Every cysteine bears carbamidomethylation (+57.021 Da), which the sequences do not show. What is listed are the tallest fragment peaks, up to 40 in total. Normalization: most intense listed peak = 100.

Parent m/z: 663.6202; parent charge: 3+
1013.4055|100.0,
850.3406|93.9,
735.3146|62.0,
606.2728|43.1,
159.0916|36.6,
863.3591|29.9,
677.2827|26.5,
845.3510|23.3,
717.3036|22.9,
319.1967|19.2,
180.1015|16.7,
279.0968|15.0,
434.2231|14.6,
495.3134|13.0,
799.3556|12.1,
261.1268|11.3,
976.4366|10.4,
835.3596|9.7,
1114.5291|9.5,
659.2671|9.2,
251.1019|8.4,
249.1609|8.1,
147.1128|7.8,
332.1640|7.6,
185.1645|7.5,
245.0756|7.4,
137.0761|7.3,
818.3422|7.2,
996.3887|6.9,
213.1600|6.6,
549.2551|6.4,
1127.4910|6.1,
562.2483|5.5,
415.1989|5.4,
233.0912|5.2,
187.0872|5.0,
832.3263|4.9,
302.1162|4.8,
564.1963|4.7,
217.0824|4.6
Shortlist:
- LM(+15.99)ATEDWLYDEGDDATK	99%
PTMs: oxidation on M2
Monoisotopic mass: 1987.8357 Da
Mass error: +1.5 ppm
Intensity explained: 83%
From protein: Heat shock protein Hsp88 (SMACR_01721, A0A8S8ZYJ1)
Marked peaks: 1013.4055 [y9], 850.3406 [y8], 735.3146 [y7], 606.2728 [y6], 159.0916 [imm(W)], 863.3591 [b7], 677.2827 [b6], 845.3510 [b7-18], 717.3036 [y7-18], 319.1967 [y3], 279.0968 [internal YD], 434.2231 [y4], 261.1268 [b2], 976.4366 [b8], 835.3596 [a7], 659.2671 [b6-18], 251.1019 [internal YD-28], 147.1128 [y1], 332.1640 [b3], 245.0756 [internal ED], 549.2551 [y5], 562.2483 [b5], 415.1989 [b4-18], 832.3263 [y8-18], 217.0824 [internal ED-28]

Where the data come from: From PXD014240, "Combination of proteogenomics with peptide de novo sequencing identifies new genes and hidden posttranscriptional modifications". Organism of origin: Sordaria macrospora. The sample: strain: R19027 (wild type); genotype: wild type; genome: PRJNA391581; material: mycelium; time: 7 days; medium: BMM liquid medium; method: trypsin digestion, pH 8. Enzyme: trypsin.